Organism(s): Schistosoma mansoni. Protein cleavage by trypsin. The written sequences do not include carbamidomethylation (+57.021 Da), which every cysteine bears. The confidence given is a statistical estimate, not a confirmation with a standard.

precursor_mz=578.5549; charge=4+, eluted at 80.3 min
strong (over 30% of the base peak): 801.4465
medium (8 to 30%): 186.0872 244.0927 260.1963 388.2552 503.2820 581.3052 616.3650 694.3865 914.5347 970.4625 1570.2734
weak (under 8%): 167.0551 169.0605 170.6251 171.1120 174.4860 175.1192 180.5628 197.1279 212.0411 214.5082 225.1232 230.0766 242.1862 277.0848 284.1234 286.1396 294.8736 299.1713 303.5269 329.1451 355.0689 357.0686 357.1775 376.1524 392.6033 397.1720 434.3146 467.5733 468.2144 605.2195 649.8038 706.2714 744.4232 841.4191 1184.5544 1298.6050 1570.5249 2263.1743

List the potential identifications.
DKSHLIM[Oxidation]EVDNVLGQLDGALK
Certainty: very strong, 99%

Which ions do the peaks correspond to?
[(260.20, "y(2)"), (388.26, "y(4)"), (503.28, "y(5)"), (616.37, "y(6)"), (744.42, "y(7)"), (801.45, "y(8)"), (914.53, "y(9)"), (468.21, "b(4)"), (581.31, "b(5)"), (694.39, "b(6)"), (841.42, "b(7)"), (970.46, "b(8)"), (357.18, "b(9)^3"), (1184.55, "b(10)"), (1298.61, "b(11)"), (649.80, "b(11)^2"), (242.19, "y(2)-18"), (171.11, "int. LG"), (186.09, "int. GQ"), (230.08, "int. DN"), (244.09, "int. DGA"), (277.08, "int. M[Oxidation]E"), (286.14, "int. LDG"), (299.17, "int. LGQ"), (329.15, "int. VDN"), (376.15, "int. M[Oxidation]EV")]

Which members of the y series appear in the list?
y2, y4, y5, y6, y7, y8 and y9.

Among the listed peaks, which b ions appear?
b4, b5, b6, b7, b8, b9, b10 and b11.